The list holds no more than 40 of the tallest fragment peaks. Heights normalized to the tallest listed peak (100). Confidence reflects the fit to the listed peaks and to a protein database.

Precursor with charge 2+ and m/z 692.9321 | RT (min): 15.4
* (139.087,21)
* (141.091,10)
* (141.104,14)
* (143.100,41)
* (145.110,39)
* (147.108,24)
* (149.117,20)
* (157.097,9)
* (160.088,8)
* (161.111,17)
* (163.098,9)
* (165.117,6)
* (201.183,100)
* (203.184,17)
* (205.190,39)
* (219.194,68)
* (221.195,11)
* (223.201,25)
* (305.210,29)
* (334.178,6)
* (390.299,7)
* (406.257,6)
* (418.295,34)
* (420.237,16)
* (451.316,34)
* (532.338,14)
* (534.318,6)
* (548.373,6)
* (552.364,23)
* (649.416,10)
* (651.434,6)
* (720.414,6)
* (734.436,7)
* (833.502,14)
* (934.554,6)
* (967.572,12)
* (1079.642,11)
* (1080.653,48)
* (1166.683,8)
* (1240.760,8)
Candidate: (itraq8)-TQSVLTK(itraq8)
Certainty: good
Other contenders: none
Modifications: an iTRAQ 8-plex tag on the N-terminus and an iTRAQ 8-plex tag on K7
Molecular formula: C47[13C]14H109N15[15N]2O18
Precursor error: -3.6 ppm
Intensity explained: 15%
Bond coverage: 5 of 6
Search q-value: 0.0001
Ions assigned:
- 305.210: intact tag
- 406.257: b1
- 451.316: y1
- 534.318: b2
- 552.364: y2
- 720.414: b4
- 833.502: b5
- 934.554: b6

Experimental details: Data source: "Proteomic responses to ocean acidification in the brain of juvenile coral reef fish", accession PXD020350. The sample is from Acanthochromis polyacanthus. Recorded for this sample: material: whole brain; time: juvenile, 5 weeks old; extract: protein, tryptic peptides, SCX fractionated; mixed channels: control and elevated CO2 (short-term, long-term, inter-generational) for sensitive and tolerant parental phenotypes. The protein sample was treated with trypsin for digestion. Instrument = Q Exactive HF.